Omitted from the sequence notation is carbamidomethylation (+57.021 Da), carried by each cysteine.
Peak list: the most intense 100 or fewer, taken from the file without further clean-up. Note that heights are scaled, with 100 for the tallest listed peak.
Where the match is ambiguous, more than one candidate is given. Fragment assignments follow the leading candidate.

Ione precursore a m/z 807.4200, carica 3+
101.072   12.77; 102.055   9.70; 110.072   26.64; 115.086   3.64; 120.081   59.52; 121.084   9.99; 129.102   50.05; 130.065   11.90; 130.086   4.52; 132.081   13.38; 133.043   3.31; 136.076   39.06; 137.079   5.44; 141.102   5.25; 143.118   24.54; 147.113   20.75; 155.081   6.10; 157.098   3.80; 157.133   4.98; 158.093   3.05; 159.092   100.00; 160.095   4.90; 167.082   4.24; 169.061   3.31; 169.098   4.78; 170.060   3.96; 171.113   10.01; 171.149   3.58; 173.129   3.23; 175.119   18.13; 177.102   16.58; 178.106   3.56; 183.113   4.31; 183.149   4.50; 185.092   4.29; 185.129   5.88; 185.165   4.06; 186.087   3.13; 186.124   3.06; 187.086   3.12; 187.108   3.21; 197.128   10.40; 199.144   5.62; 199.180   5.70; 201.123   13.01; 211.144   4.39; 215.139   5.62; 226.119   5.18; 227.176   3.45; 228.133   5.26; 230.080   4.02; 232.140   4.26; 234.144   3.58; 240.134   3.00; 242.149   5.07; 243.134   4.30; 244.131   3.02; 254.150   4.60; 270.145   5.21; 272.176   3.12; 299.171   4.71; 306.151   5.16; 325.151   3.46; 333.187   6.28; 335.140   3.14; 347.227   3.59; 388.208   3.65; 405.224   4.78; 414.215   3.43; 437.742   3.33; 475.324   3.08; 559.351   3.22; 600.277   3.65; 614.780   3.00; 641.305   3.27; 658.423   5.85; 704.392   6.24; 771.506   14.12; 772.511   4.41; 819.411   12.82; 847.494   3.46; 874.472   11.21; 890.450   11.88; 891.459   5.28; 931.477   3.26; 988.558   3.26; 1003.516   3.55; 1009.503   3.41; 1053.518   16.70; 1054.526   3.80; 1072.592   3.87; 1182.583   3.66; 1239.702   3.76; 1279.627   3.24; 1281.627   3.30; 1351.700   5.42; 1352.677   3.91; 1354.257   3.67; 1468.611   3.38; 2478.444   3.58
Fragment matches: 147.113: y1; 234.144: y2; 347.227: y3; 475.324: y4; 704.392: y6; 819.411: y7; 890.450: y8; 1053.518: y9; 1351.700: y12; 171.113: b2; 414.215: b4; 600.277: b6; 129.102: y1-H2O; 130.086: y1-NH3; 143.118: a2; 299.171: internal-LGQ; 101.072: imm Q; 102.055: imm E; 136.076: imm Y; 159.092: imm W; 137.079: imm Y isotope; 160.095: imm W isotope; 891.459: y8 isotope; 1054.526: y9 isotope
Proposed peptides:
1. GLWGGEGWILGQIYAN(deam)NDKLSK (probable)
PTMs: deamidation on N16
Molecular formula: C111H166N28O33
Calculated mass: 2419.2172 Da
Precursor error: +8.7 ppm
Matched intensity: 44%
Bonds covered: 12 of 21
Measured neutral mass: 2419.238 Da

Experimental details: Origin (species): Homo sapiens. Sample details: strain: ZR-75-1; material: cultured breast cancer cells; health: breast carcinoma cell line; method: label-free LC-MS/MS, Q Exactive. Enzyme: trypsin. Fragmentation by HCD.